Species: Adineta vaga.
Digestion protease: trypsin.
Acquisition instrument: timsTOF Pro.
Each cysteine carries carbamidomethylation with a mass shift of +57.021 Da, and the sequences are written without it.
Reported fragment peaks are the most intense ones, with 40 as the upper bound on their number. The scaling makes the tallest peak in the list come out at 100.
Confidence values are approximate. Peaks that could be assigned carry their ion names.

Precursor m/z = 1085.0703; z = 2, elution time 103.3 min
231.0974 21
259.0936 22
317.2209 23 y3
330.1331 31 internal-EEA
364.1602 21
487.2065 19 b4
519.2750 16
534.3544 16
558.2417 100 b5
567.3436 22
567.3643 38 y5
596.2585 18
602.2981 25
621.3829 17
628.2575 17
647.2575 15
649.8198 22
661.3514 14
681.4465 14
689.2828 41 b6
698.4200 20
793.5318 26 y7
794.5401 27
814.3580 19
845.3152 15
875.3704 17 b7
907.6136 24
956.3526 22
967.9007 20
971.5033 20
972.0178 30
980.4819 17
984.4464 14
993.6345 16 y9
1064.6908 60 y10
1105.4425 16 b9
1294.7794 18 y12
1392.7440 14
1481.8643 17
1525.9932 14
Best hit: DIEEAMWTEASILLHILGK
Probability: 0.99
Calculated mass: 2168.1187 Da
Mass error: +3.4 ppm
Cleavages seen: 9 of 18
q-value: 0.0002
Neutral mass: 2168.126 Da
Residues the ladder does not order: D1-E4, T8-E9, S11-I12, H15-I16, L17-K19